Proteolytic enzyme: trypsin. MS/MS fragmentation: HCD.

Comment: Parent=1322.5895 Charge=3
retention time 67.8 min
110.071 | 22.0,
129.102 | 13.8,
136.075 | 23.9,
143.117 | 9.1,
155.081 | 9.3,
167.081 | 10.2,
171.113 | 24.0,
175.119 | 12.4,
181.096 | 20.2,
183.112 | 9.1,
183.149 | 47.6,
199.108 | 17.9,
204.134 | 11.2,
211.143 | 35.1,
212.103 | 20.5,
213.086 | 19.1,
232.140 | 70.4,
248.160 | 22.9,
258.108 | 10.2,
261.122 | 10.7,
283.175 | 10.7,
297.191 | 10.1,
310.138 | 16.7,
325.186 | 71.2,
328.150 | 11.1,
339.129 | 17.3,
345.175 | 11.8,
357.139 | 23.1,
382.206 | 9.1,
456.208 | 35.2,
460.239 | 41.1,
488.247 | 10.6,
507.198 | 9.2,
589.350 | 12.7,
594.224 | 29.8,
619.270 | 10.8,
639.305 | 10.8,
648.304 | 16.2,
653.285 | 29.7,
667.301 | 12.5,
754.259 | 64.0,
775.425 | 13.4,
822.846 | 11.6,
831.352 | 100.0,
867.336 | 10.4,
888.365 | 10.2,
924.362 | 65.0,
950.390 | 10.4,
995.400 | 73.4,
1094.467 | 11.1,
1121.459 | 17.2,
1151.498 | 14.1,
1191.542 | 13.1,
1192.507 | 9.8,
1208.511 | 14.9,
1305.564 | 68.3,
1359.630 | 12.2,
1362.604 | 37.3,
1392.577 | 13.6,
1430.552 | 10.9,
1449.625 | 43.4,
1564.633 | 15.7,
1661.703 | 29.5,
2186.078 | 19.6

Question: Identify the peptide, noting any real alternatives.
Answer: GLAPLHWADDDGNPTEQYPLNPN[+0.9840]GSPGGVAGIC[+57.0215]SC[+57.0215]DGR - 0.99

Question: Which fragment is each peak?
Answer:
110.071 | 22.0 [Imm-H],
129.102 | 13.8 [n/a],
136.075 | 23.9 [Imm-Y],
143.117 | 9.1 [a(2)+],
155.081 | 9.3 [internal-PG],
167.081 | 10.2 [n/a],
171.113 | 24.0 [b(2)+],
175.119 | 12.4 [y(1)+],
181.096 | 20.2 [internal-PT-H2O],
183.112 | 9.1 [n/a],
183.149 | 47.6 [internal-PL-CO],
199.108 | 17.9 [internal-PT],
204.134 | 11.2 [n/a],
211.143 | 35.1 [internal-PL],
212.103 | 20.5 [internal-NP],
213.086 | 19.1 [internal-PN[+0.9840]],
232.140 | 70.4 [y(2)+],
248.160 | 22.9 [n/a],
258.108 | 10.2 [internal-EQ],
261.122 | 10.7 [internal-YP],
283.175 | 10.7 [n/a],
297.191 | 10.1 [n/a],
310.138 | 16.7 [internal-PTE-H2O],
325.186 | 71.2 [internal-PLN],
328.150 | 11.1 [internal-PTE],
339.129 | 17.3 [n/a],
345.175 | 11.8 [n/a],
357.139 | 23.1 [internal-PN[+0.9840]GS],
382.206 | 9.1 [internal-PGGVA],
456.208 | 35.2 [internal-PTEQ],
460.239 | 41.1 [n/a],
488.247 | 10.6 [internal-YPLN],
507.198 | 9.2 [y(4)+],
589.350 | 12.7 [b(6)+],
594.224 | 29.8 [y(5)+],
619.270 | 10.8 [internal-PTEQY],
639.305 | 10.8 [n/a],
648.304 | 16.2 [n/a],
653.285 | 29.7 [y(13)++],
667.301 | 12.5 [n/a],
754.259 | 64.0 [y(6)+],
775.425 | 13.4 [b(7)+],
822.846 | 11.6 [y(17)-NH3++],
831.352 | 100.0 [y(17)++],
867.336 | 10.4 [y(7)+],
888.365 | 10.2 [y(18)++],
924.362 | 65.0 [y(8)+],
950.390 | 10.4 [n/a],
995.400 | 73.4 [y(9)+],
1094.467 | 11.1 [y(10)+],
1121.459 | 17.2 [n/a],
1151.498 | 14.1 [y(11)+],
1191.542 | 13.1 [b(11)+],
1192.507 | 9.8 [n/a],
1208.511 | 14.9 [y(12)+],
1305.564 | 68.3 [y(13)+],
1359.630 | 12.2 [n/a],
1362.604 | 37.3 [b(13)+],
1392.577 | 13.6 [n/a],
1430.552 | 10.9 [n/a],
1449.625 | 43.4 [y(15)+],
1564.633 | 15.7 [y(16)+],
1661.703 | 29.5 [y(17)+],
2186.078 | 19.6 [n/a]

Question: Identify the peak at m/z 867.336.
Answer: m/z 867.336, ion y(7)+, the last 7 residues (ICSCDGR), charge 1+.